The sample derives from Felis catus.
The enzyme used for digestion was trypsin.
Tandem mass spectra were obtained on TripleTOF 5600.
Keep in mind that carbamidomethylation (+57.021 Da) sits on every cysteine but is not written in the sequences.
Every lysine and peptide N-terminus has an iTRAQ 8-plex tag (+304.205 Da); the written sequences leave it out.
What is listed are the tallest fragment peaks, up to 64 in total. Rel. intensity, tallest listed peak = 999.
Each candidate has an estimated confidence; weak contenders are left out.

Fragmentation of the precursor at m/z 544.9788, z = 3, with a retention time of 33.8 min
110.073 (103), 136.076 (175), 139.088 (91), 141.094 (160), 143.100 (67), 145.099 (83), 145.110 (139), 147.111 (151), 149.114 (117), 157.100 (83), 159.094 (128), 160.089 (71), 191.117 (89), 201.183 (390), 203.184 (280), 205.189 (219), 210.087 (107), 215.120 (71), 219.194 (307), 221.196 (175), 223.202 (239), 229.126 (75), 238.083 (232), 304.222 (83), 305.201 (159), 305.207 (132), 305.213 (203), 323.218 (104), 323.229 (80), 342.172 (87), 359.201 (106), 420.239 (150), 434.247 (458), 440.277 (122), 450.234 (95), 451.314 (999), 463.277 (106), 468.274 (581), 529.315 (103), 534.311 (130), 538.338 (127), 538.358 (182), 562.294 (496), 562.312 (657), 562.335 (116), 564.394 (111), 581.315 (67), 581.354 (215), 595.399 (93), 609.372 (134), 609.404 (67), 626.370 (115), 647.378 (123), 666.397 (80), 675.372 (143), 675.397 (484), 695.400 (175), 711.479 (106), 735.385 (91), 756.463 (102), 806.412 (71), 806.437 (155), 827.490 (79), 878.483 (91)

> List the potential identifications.
EQIMAFASK
Probability: 0.99

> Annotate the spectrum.
  305.201 y3++
  305.213 cleaved tag
  434.247 b1+
  451.314 y1+
  534.311 a2+
  538.358 y2+
  562.312 b2+
  675.397 b3+
  756.463 y4+
  806.437 b4+
  827.490 y5+

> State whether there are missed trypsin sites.
Missed sites: 0.

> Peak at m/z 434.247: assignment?
The ion at m/z 434.247 is b1+, corresponding to the first residue (E), charge 1+.